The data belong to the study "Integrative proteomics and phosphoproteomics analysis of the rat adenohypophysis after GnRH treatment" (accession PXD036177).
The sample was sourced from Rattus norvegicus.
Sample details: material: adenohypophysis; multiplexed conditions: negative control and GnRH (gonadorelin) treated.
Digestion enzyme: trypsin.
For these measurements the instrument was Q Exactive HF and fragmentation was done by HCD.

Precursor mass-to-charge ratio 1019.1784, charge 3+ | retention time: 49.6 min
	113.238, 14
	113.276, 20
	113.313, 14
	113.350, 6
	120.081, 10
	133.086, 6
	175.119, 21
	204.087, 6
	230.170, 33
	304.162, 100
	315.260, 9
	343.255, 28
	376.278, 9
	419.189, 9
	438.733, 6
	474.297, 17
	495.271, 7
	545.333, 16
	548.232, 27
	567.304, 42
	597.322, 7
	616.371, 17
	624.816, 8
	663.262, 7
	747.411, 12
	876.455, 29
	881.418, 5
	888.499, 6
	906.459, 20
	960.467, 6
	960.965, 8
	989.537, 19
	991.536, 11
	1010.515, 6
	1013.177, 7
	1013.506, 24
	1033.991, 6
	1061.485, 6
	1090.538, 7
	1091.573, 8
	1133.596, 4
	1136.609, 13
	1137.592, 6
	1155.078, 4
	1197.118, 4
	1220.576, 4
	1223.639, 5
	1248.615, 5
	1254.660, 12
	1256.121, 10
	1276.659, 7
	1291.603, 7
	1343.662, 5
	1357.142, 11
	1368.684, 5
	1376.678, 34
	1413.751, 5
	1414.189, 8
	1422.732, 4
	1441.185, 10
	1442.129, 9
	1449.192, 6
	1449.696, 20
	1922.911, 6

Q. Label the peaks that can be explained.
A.
m/z 175.119: y(1) +R
m/z 304.162: y(2) +E
m/z 419.189: y(3) +D
m/z 548.232: y(4) +E
m/z 663.262: y(5) +D
m/z 1133.596: y(7) +IK[+229.1629]
m/z 567.304: y(7) 2+
m/z 1248.615: y(8) +D
m/z 624.816: y(8) 2+
m/z 881.418: y(12) 2+
m/z 960.467: y(14) 2+ +SA
m/z 1033.991: y(15) 2+ +F
m/z 1090.538: y(16) 2+ +I
m/z 1155.078: y(17) 2+ +E
m/z 1220.576: y(18) 2+ +M
m/z 1256.121: y(19) 2+ +A
m/z 1291.603: y(20) 2+ +A
m/z 1357.142: y(21) 2+ +M
m/z 343.255: b(1) +[+229.1629]-L
m/z 474.297: b(2) +M
m/z 545.333: b(3) +A
m/z 616.371: b(4) +A
m/z 747.411: b(5) +M
m/z 876.455: b(6) +E
m/z 989.537: b(7) +I
m/z 1136.609: b(8) +F
m/z 1223.639: b(9) +S
m/z 1422.732: b(11) +AQ
m/z 1922.911: b(15)
m/z 1197.118: b(17) 2+ +IK[+229.1629]
m/z 1254.660: b(18) 2+ +D
m/z 1376.678: b(20) 2+ +ED
m/z 1441.185: b(21) 2+ +E
m/z 1276.659: b(10)-H2O
m/z 315.260: a(1)
m/z 1013.177: prec-H2O 3+
m/z 1013.506: prec-NH3 3+
m/z 120.081: F immonium
m/z 230.170: whole tag
m/z 960.965: y(14) 2+ isotope

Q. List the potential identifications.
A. [+229.1629]-LMAAMEIFSAQQQEDIK[+229.1629]DEDER
Estimated confidence: 99%

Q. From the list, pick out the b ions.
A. b1, b2, b3, b4, b5, b6, b7, b8, b9, b11, b15, b17, b18, b20 and b21.

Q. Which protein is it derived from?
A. FAS-associated factor 1 (Faf1, Q924K2), residues 479 to 500.